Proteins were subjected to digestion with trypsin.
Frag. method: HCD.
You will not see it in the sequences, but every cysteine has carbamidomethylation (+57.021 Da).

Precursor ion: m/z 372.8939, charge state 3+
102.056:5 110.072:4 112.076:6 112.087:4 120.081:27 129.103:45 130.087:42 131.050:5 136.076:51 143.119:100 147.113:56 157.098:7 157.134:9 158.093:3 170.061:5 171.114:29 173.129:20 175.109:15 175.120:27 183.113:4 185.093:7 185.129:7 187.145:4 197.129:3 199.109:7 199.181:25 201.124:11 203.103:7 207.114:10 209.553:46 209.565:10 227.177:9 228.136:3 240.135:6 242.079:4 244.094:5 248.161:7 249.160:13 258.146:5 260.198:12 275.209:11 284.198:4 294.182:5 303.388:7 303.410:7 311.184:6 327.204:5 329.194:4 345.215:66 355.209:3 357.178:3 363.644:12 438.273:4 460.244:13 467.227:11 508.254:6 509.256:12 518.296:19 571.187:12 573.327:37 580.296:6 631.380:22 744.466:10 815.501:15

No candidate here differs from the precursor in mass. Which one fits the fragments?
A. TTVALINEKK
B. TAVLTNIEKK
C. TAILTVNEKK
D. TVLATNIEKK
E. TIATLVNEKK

Candidate A. b and y ions matched in the spectrum: 7 for A, 3 for B, 3 for C, 4 for D and 3 for E.

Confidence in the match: 99%
Annotated peaks:
  147.113 y1
  275.209 y2
  518.296 y4
  631.380 y5
  744.466 y6
  815.501 y7
  203.103 b2
  129.103 y1-H2O
  130.087 y1-NH3
  185.093 b2-H2O
  175.109 a2
  284.198 int VAL
  357.178 int INE
  102.056 immonium E